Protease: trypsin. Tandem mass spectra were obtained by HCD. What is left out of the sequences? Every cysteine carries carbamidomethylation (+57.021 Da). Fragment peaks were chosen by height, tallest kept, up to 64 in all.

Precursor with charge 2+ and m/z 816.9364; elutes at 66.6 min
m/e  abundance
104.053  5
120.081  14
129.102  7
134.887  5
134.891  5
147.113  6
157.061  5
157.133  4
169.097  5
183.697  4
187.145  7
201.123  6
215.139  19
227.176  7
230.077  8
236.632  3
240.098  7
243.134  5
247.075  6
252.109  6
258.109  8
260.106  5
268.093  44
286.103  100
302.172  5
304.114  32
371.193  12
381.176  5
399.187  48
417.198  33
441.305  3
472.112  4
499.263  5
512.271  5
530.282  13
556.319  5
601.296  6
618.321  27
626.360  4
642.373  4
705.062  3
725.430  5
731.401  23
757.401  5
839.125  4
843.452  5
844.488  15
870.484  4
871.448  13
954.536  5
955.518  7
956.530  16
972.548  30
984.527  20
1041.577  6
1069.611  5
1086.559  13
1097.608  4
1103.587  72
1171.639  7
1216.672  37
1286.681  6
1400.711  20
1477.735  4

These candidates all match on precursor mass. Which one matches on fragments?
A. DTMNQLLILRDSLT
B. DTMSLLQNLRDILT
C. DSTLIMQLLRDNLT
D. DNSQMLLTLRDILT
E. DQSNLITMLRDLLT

Answer: C, DSTLIMQLLRDNLT.

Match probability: 0.99
Annotation: y5 (618.321), y6 (731.401), y7 (844.488), y8 (972.548), y9 (1103.587), y10 (1216.672), b3 (304.114), b4 (417.198), b5 (530.282), b10 (1171.639), b11 (1286.681), b12 (1400.711), b13^2+ (757.401), y2-18 (215.139), y5-17 (601.296), y8-18 (954.536), y8-17 (955.518), y9-17 (1086.559), b3-18 (286.103), b4-18 (399.187), b5-18 (512.271), internal-LI (227.176), internal-DN (230.077), internal-MQ (260.106), internal-STL (302.172), internal-LRDN (499.263), imm M (104.053)